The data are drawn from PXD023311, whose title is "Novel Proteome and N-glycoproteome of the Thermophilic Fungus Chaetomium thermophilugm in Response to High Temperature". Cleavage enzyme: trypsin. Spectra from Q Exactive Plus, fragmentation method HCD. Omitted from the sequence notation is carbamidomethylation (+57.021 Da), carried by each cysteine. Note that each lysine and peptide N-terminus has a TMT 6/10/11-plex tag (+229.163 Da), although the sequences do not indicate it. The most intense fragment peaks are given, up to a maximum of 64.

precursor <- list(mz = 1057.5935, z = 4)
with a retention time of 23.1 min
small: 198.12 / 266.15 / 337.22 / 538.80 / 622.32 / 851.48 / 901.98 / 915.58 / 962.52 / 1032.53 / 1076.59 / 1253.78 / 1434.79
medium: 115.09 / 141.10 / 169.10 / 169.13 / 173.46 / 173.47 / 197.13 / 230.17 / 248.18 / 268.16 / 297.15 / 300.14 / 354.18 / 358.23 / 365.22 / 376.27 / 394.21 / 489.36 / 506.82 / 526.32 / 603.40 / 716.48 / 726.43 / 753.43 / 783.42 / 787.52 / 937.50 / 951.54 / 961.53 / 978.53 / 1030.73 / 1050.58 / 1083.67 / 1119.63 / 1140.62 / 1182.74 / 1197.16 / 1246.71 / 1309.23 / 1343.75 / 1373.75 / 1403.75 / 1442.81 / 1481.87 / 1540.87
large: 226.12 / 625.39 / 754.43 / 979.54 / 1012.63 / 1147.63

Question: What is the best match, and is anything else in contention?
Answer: QPAVEPQPAPVPVAPAVHHQIPQQPMAVAPQALNLK (prob. 0.99)

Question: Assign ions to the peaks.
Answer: 141.10 = int PA-CO; 169.10 = int PA; 169.13 = int PV-CO; 197.13 = int PV; 198.12 = int PQ-CO; 226.12 = int PQ; 230.17 = intact tag; 266.15 = int PAP; 268.16 = int PAV; 297.15 = int QPA; 300.14 = int PMA; 354.18 = int PQQ; 358.23 = b1; 365.22 = int PAPV; 376.27 = y1; 394.21 = int PQPA; 489.36 = y2; 506.82 = y7^2; 526.32 = b3; 603.40 = y3; 622.32 = int PAVEPQ; 625.39 = b4; 716.48 = y4; 726.43 = a5; 754.43 = b5; 787.52 = y5; 851.48 = b6; 915.58 = y6; 951.54 = a7; 961.53 = b7-H2O; 962.52 = b7-NH3; 979.54 = b7; 1012.63 = y7; 1076.59 = b8; 1083.67 = y8; 1119.63 = a9; 1140.62 = b20^2; 1147.63 = b9; 1182.74 = y9; 1197.16 = b21^2; 1253.78 = y10; 1309.23 = y22^2; 1343.75 = b11; 1373.75 = b24^2; 1442.81 = y25^2; 1481.87 = y12; 1540.87 = y27^2

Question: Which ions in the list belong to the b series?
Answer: b1, b3, b4, b5, b6, b7, b8, b9, b11, b20, b21 and b24.

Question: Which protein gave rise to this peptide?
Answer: Putative high mobility group protein (CTHT_0060550, G0SF24, Chaetomium thermophilum), residues 9 to 44.